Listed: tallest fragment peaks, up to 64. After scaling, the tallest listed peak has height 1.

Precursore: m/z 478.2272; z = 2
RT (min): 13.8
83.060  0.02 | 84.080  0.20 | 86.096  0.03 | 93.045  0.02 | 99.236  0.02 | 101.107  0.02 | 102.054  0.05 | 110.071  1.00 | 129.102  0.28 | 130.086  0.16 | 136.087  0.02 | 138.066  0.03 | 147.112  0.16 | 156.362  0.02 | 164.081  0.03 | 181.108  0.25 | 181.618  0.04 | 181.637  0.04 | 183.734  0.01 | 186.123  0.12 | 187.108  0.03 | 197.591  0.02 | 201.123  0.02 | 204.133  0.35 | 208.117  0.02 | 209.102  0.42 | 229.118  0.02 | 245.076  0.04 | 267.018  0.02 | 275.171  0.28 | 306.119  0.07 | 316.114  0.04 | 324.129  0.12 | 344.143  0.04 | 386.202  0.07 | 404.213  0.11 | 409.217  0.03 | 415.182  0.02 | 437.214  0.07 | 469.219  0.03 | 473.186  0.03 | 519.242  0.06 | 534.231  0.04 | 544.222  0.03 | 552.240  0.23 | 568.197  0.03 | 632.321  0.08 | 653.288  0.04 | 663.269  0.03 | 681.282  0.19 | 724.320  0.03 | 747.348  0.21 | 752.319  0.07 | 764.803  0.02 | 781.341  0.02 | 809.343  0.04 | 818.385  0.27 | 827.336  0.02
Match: HADIDEAGK, almost certain
Monoisotopic mass: 954.4407 Da; Mass error: -0.9 ppm; Cleavages seen: 8 of 8; Cleavage: one end was not made by the enzyme; Order not shown by the fragments: none
Peaks accounted for: 110.071: immonium H, 209.102: b2, 204.133: y2, 129.102: y1-H2O, 275.171: y3, 818.385: y8, 181.108: a2, 552.240: b5, 747.348: y7, 84.080: immonium K-NH3, 681.282: b6, 147.112: y1, 130.086: y1-NH3, 186.123: y2-H2O, 324.129: b3, 404.213: y4, 632.321: y6, 437.214: b4, 386.202: y4-H2O, 306.119: b3-H2O, 752.319: b7, 519.242: y5, 102.054: immonium E, 653.288: a6, 809.343: b8, 316.114: int(DEA), 245.076: int(DE), 344.143: int(DID), 534.231: b5-H2O, 409.217: a4, 473.186: int(DIDE), 86.096: immonium L/I, 187.108: y2-NH3, 724.320: a7, 469.219: precursor-H2O++, 663.269: b6-H2O, 415.182: int(ADID), 229.118: int(DI), 101.107: immonium K, 781.341: a8, 201.123: int(DI-CO)

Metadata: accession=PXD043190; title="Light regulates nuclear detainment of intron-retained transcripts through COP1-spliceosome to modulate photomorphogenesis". Species of origin: Arabidopsis thaliana. Conditions of this sample: genotype: DCS1 overexpression (YFP tag); treatment: immunoprecipitation bait DCS1 (YFP tag). Cleaved with trypsin. The measurements used Orbitrap Fusion as the mass spectrometer and HCD for fragmentation.